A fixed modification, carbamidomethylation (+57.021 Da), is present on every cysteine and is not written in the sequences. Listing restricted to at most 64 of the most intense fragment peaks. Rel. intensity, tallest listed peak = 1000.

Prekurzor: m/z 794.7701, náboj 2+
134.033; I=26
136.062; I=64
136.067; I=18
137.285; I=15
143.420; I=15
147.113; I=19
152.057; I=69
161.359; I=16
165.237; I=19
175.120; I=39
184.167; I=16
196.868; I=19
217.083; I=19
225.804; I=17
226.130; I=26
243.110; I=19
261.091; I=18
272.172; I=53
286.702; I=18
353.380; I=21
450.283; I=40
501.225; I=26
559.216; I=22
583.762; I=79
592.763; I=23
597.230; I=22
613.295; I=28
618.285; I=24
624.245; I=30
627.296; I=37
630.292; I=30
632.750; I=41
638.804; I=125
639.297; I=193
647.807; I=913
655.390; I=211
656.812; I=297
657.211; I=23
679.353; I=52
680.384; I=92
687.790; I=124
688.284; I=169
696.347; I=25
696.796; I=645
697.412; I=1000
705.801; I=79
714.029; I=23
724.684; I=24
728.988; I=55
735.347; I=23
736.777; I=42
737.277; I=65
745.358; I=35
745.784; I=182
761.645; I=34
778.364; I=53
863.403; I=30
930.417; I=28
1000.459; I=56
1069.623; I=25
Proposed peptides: unknown

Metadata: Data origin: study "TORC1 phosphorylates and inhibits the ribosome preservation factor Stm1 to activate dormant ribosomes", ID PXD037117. Species listed for the study: Saccharomyces cerevisiae and Homo sapiens. Conditions of this sample: extract: phosphopeptides (Fe(III)-IMAC enrichment). Which instrument? Orbitrap Fusion Lumos.